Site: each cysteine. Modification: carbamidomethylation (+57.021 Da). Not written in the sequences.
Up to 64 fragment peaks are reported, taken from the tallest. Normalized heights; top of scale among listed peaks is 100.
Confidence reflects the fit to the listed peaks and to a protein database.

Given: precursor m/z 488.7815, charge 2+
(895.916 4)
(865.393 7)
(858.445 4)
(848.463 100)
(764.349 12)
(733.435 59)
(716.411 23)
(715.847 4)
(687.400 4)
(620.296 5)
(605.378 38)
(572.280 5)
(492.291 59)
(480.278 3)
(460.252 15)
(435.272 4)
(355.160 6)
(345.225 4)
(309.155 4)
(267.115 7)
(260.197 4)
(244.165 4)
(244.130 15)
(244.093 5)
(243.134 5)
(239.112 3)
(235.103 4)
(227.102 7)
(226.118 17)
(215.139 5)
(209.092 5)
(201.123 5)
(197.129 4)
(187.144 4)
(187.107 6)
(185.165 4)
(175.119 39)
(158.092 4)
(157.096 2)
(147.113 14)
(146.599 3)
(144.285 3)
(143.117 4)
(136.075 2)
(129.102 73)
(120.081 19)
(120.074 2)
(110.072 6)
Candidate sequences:
  KN(deam)QLGFLR - almost certain, 99%
Modifications: deamidation on N2; Elemental formula: C44H73N13O12; Source protein: DDB1- and CUL4-associated factor 4-like protein 2 (DCAF4L2, Q8NA75); Residues whose order the peaks leave open: F6-L7
Peaks accounted for: 120.081: Imm-F, 158.092: y(1)-NH3, 175.119: y(1), 226.118: b(2)-H2O, 227.102: b(2)-NH3, 244.093: int N(deam)Q, 244.130: b(2), 355.160: b(3)-NH3, 435.272: y(3), 492.291: y(4), 605.378: y(5), 716.411: y(6)-NH3, 733.435: y(6), 848.463: y(7)

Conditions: Material from Homo sapiens was analysed. Peptides were produced with trypsin as the protease. Acquired with HCD fragmentation.